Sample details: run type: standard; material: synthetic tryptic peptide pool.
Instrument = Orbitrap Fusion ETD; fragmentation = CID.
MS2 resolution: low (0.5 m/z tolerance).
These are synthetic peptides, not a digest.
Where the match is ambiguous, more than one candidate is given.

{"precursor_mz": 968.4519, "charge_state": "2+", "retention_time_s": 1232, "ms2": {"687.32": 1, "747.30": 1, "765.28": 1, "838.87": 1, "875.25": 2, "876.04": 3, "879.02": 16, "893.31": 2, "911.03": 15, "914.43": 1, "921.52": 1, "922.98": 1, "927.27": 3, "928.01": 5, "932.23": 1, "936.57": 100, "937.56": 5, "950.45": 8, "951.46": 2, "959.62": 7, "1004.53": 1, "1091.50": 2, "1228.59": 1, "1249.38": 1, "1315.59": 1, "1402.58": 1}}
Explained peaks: 687.32: y6, 1091.50: y10, 876.04: y17^2, 911.03: y18^2 +A, 959.62: prec-18^2
Proposed peptide: NASSSSSSHSSTEGLQELK
Certainty: 99%
Elemental formula: C76H126N24O35 | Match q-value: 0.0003 | Precursor neutral mass: 1934.889 Da | Order not shown by the fragments: S3-H9, S10-E13, G14-K19